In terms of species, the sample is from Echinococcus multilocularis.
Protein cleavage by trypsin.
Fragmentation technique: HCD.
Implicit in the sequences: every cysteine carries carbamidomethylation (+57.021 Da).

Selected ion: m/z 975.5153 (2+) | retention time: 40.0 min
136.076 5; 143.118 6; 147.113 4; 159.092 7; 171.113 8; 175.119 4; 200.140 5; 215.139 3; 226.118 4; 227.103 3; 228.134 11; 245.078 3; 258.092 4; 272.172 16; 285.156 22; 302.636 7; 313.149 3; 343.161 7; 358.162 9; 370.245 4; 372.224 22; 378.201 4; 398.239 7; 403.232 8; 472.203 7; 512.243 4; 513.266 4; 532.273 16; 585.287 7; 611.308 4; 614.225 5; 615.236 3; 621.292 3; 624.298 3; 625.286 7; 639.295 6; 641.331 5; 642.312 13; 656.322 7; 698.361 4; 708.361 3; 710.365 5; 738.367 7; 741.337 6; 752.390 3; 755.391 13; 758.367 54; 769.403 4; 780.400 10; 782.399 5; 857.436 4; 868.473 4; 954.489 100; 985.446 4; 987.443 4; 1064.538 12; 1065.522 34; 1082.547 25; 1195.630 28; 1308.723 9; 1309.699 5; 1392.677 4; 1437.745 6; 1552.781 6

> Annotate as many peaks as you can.
- 143.118: a2+
- 171.113: b2+
- 200.140: NL-CO internal
- 226.118: QP internal
- 227.103: PE internal
- 228.134: NL internal
- 245.078: DE internal
- 285.156: b3+
- 343.161: NLD internal
- 358.162: LDE internal
- 370.245: a4+
- 398.239: b4+
- 403.232: y3+
- 472.203: NLDE internal
- 512.243: PEER internal
- 513.266: b5+
- 532.273: y4+
- 624.298: b6-H2O+
- 625.286: b6-NH3+
- 642.312: b6+
- 738.367: b7-NH3+
- 741.337: y6-NH3+
- 755.391: b7+
- 758.367: y6+
- 857.436: y7+
- 868.473: b8+
- 954.489: y8+
- 1064.538: y9-H2O+
- 1065.522: y9-NH3+
- 1082.547: y9+
- 1195.630: y10+
- 1308.723: y11+
- 1437.745: y12+
- 1552.781: y13+

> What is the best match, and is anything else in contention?
AVNLDELIQPVPEERVE
Estimated probability: 0.99
Next best: none in contention

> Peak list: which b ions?
b2, b3, b4, b5, b6, b7 and b8.

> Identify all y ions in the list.
y3, y4, y6, y7, y8, y9, y10, y11, y12 and y13.

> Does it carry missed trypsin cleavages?
1 (after R15).